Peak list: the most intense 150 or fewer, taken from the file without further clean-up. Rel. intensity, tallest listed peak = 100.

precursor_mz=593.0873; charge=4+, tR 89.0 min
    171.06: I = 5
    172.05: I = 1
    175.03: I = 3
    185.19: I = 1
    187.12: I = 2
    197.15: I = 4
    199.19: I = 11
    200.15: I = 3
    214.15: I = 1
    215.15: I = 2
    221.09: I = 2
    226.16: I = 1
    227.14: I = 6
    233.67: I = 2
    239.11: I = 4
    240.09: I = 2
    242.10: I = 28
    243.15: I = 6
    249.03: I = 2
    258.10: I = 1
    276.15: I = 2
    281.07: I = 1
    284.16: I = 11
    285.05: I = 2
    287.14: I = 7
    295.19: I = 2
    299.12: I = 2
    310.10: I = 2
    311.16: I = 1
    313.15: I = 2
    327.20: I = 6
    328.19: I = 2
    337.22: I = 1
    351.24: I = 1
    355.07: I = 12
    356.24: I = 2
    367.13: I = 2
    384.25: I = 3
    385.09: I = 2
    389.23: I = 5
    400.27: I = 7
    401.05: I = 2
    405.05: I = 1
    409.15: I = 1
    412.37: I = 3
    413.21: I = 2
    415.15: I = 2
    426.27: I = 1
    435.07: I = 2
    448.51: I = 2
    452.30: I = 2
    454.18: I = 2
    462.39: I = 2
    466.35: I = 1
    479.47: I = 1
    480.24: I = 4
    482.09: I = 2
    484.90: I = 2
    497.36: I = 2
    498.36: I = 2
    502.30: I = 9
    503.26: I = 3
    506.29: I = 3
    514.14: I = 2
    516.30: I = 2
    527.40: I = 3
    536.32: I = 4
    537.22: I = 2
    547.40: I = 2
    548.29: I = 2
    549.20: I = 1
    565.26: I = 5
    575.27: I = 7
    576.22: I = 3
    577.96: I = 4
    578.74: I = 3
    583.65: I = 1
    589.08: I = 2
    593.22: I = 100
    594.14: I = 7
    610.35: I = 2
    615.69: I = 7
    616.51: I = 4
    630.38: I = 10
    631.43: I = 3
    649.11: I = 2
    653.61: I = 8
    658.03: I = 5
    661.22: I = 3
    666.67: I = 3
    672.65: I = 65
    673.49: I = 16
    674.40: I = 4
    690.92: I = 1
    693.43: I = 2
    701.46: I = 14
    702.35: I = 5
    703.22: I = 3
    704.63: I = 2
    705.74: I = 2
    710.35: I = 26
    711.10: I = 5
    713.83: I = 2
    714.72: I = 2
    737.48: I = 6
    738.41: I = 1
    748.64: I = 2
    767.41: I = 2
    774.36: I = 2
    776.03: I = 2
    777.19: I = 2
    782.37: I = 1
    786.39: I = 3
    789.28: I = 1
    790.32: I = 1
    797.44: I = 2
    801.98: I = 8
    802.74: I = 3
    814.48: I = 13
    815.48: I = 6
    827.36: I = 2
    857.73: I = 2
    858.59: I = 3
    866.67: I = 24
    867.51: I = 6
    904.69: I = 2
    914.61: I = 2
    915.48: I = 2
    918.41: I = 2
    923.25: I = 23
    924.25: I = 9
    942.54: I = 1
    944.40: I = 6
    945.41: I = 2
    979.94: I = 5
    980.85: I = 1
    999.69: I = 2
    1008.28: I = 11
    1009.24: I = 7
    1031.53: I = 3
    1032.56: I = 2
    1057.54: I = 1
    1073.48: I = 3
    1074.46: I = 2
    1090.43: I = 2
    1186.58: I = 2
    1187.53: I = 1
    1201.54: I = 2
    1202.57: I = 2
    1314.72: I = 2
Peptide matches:
1. AGLLGLLEEMRDEKLAQLITR [uncertain, 50%]
2. AGLLGLLEEMRDEKLAQIITR [uncertain, 50%]
Observed mass: 2368.320 Da
Peaks accounted for for the first candidate:
175.03,y(1)+
276.15,y(2)+
389.23,y(3)+
502.30,y(4)+
630.38,y(5)+
701.46,y(6)+
814.48,y(7)+
942.54,y(8)+
1186.58,y(10)+
737.48,y(12)++
801.98,y(13)++
866.67,y(14)++
923.25,y(15)++
615.69,y(15)+++
653.61,y(16)+++
1008.28,y(17)++
672.65,y(17)+++
710.35,y(18)+++
242.10,b(3)+
355.07,b(4)+
767.41,b(8)+
258.10,y(2)-H2O+
337.22,b(4)-H2O+
214.15,a(3)+
327.20,a(4)+
356.24,b(4)+ M+1
503.26,y(4)+ M+1
631.43,y(5)+ M+1
702.35,y(6)+ M+1
815.48,y(7)+ M+1
1187.53,y(10)+ M+1

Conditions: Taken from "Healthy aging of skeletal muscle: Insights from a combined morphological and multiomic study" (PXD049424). This one is from Homo sapiens. Sample details: material: skeletal muscle biopsy; clinical group: healthy (no neuromuscular disorder); extract: whole tissue protein lysate, tryptic digest. Proteins were subjected to digestion with trypsin. Instrument = Orbitrap Fusion Lumos; fragmentation = HCD. Expect fragment mass errors of up to 0.5 m/z.